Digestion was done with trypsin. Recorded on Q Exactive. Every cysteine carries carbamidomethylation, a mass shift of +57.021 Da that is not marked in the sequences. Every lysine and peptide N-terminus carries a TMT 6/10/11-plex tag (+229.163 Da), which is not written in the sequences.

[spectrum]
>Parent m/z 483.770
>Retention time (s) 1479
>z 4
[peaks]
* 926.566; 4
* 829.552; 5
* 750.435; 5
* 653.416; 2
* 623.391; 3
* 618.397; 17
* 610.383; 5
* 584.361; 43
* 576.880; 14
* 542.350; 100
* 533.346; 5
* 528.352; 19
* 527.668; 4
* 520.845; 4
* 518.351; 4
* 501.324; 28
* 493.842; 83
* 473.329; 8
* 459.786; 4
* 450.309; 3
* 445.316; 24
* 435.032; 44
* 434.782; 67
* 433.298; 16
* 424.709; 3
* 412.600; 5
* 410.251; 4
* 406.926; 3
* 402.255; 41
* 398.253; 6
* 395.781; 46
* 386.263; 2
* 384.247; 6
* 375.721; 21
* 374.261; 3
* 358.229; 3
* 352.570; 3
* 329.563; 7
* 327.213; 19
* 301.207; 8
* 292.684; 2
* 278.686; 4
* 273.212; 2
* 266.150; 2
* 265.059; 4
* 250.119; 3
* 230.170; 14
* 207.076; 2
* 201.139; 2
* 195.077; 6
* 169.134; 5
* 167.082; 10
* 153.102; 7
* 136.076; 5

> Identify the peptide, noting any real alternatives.
ATVT[Phospho]PS[Phospho]PVKGK
Conf.: high

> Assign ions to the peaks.
- whole tag, 230.170
- int(PS[Phospho]), 265.059
- a1, 273.212
- b1, 301.207
- y5^3, 329.563
- a2, 374.261
- b2-H2O, 384.247
- y3^2, 395.781
- b2, 402.255
- y2, 433.298
- y4^2, 445.316
- a3, 473.329
- y5^2, 493.842
- b3, 501.324
- y6-H3PO4^2, 528.352
- y7-H3PO4^2, 576.880
- b4-H3PO4, 584.361

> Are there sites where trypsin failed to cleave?
Yes; the enzyme missed 1, after K9.